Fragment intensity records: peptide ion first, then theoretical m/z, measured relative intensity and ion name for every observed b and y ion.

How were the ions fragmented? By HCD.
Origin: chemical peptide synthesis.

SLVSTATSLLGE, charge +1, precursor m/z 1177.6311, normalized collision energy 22
201.123  1 b2
300.192  1 b3
318.166  1 y3
387.224  1 b4
488.271  3 b5
518.282  3 y5
559.309  8 b6
619.330  21 y6
660.356  19 b7
690.367  12 y7
747.388  14 b8
791.415  6 y8
860.472  56 b9
878.447  15 y9
973.556  100 b10
977.515  23 y10
1030.578  27 b11

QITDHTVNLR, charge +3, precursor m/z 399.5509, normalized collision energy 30
175.119  29 y1
242.150  1 b2
288.203  14 y2
298.145  1 b5^2
370.214  53 y6^2
402.246  59 y3
427.728  22 y7^2
478.251  50 y8^2
501.314  64 y4
534.793  3 y9^2
602.362  100 y5
739.421  16 y6
854.448  5 y7

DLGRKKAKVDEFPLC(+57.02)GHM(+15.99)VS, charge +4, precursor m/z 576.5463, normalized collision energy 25
106.050  28 y1
205.118  4 y2
229.118  15 b2
352.154  3 y3
353.636  6 y6^2
458.704  48 y8^2
463.261  29 b12^3
489.213  5 y4
495.612  81 b13^3
533.307  22 b14^3
546.234  14 y5
556.333  4 b10^2
586.650  4 b15^3
620.854  7 b11^2
692.356  4 y18^3
694.388  100 b12^2
700.356  12 b18^3
706.265  49 y6
733.378  17 b19^3
799.457  22 b14^2
819.349  11 y7
916.402  11 y8

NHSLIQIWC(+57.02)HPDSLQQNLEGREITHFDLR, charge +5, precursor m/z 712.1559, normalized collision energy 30
175.119  9 y1
252.109  85 b2
275.653  1 y4^2
288.203  100 y2
339.141  14 b3
344.182  15 y8^3
344.182  15 y5^2
347.188  5 b6^2
394.706  4 y6^2
403.230  6 y3
403.730  3 b7^2
415.223  4 y10^3
451.248  4 y7^2
452.225  14 b4
495.932  2 y12^3
496.769  3 b8^2
533.946  6 y13^3
550.298  22 y4
565.309  14 b5
576.632  5 y14^3
576.785  1 b9^2
610.630  1 b15^3
619.318  4 y15^3
622.331  16 y10^2
645.314  6 b10^2
686.852  39 y11^2
687.357  34 y5
691.330  6 b17^3
693.368  18 b6
724.366  2 y18^3
743.394  27 y12^2
756.717  25 y19^3
788.405  4 y6
794.870  11 b13^2
800.416  31 y13^2
802.403  10 y20^3
806.452  15 b7
851.412  12 b14^2
855.747  8 y21^3
864.445  23 y14^2
915.441  9 b15^2
917.773  12 y22^3
928.474  8 y15^2
955.468  10 y23^3
957.472  5 b24^3
979.471  3 b16^2
985.016  3 y16^2
998.154  8 y24^3
1028.532  4 y17^2
1035.849  6 y25^3
1086.046  3 y18^2
1134.572  10 y19^2
1152.562  3 b9
1289.621  3 b10

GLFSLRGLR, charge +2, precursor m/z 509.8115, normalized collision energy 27
171.113  35 b2
175.119  100 y1
251.166  3 y4^2
288.203  4 y2
307.708  6 y5^2
318.181  16 b3
345.224  33 y3
351.224  11 y6^2
405.213  7 b4
424.759  21 y7^2
481.301  12 y8^2
614.410  3 y5
674.398  15 b6
731.420  3 b7
844.504  54 b8
848.510  6 y7

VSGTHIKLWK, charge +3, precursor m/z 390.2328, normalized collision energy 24
147.113  4 y1
187.108  4 b2
333.192  3 y2
344.231  1 y5^2
412.761  6 y6^2
446.276  2 y3
463.285  2 y7^2
491.795  23 y8^2
535.311  100 y9^2
574.371  3 y4
687.455  4 y5
824.514  2 y6